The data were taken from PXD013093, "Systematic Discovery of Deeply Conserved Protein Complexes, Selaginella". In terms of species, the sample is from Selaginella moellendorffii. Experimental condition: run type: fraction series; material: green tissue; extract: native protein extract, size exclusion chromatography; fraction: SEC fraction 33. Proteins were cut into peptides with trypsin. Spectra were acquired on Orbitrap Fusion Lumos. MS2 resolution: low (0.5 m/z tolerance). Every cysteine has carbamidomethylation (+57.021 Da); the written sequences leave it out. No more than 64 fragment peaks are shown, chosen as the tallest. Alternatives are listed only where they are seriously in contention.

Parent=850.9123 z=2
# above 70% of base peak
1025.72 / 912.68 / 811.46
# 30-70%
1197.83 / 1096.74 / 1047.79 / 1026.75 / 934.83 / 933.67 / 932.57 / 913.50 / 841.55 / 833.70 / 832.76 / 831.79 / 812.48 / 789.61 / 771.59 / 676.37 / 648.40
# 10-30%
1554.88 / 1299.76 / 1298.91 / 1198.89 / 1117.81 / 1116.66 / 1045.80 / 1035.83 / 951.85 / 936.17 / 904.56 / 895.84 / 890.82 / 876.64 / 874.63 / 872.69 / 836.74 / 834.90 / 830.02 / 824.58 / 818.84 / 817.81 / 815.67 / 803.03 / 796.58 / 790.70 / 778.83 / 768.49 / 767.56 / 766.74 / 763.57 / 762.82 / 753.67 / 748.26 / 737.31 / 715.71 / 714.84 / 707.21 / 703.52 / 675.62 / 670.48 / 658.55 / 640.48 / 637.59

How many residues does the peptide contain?
A total of 16 residues.

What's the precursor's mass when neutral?
M = (m/z − 1.00728) × 2 = 1699.810 Da.

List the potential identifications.
SAIMTTAITYDNTGNK, 99%

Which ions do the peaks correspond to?
648.40 y6+ | 658.55 b7-H2O+ | 676.37 b7+ | 771.59 b8-H2O+ | 789.61 b8+ | 790.70 b8+ M+1 | 811.46 y7+ | 812.48 y7+ M+1 | 872.69 b9-H2O+ | 890.82 b9+ | 912.68 y8+ | 913.50 y8+ M+1 | 1025.72 y9+ | 1026.75 y9+ M+1 | 1035.83 b10-H2O+ | 1096.74 y10+ | 1197.83 y11+ | 1198.89 y11+ M+1 | 1298.91 y12+ | 1299.76 y12+ M+1 | 1554.88 b15+